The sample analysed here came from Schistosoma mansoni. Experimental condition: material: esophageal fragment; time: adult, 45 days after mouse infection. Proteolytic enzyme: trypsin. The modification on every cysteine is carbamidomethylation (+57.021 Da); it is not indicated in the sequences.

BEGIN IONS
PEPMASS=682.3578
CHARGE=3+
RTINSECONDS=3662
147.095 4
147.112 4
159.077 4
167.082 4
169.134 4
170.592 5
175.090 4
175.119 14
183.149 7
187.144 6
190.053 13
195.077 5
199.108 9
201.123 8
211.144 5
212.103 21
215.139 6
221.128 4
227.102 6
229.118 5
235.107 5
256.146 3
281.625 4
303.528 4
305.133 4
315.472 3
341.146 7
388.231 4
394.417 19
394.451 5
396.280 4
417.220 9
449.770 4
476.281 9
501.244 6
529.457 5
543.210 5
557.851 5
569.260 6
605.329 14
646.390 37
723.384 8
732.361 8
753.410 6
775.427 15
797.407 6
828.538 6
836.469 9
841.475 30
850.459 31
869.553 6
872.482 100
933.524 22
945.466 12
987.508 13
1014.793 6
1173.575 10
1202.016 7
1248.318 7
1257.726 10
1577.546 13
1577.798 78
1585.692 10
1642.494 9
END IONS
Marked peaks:
y1	175.119
internal PNE	341.146
y4	476.281
internal PNEID	569.260
b5	605.329
y6	646.390
y7	775.427
y8	872.482
b8	945.466
y9	987.508
b10	1173.575
Interpretation: KTFLDPNEIDPEGLTSLR
Match confidence: 90%
Modified residues: none | Elemental formula: C90H145N23O31 | Calculated monoisotopic mass: 2044.0477 Da | Matched intensity: 33% | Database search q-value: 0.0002 | Protein's organism: Schistosoma mansoni | Residues whose order the peaks leave open: K1-D5, P6-E8, G13-L14, T15-L17